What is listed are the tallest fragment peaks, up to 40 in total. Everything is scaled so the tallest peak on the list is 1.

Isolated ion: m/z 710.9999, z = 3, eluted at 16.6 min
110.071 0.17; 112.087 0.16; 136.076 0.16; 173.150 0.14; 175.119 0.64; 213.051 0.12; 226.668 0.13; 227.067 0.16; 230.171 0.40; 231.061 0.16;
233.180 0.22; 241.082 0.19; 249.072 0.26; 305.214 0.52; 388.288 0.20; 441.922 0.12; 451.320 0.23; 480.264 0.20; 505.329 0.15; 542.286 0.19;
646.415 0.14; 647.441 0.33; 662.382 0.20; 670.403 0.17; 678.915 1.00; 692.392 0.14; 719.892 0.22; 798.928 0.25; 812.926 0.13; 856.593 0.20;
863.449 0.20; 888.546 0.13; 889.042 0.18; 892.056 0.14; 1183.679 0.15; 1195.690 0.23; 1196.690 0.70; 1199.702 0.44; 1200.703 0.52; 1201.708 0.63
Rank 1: (tmtpro)-K(tmtpro)RDAEDDGEEEDD [90%]
Modified residues: a TMTpro tag on the N-terminus and a TMTpro tag on K1; Calculated monoisotopic mass: 2129.9846 Da; Mass error: -3.2 ppm; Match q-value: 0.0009; From protein: Acidic leucine-rich nuclear phosphoprotein 32 family member E (ANP32E, Q9BTT0); Protein's organism: Homo sapiens; Precursor neutral mass: 2129.978 Da; Residues the ladder does not order: K1-D6, G8-E9
Identified fragments: 112.09 -> imm(R-NH3) | 231.06 -> y2-H2O | 249.07 -> y2 | 305.21 -> tag ion | 662.38 -> b6(2+) | 719.89 -> b7(2+) | 812.93 -> b9(2+)

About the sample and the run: Sampled organism(s): Homo sapiens. Sample conditions: strain: LNCaP; material: nuclear lysate. The digestion used trypsin. Setup: Orbitrap Exploris 480, HCD.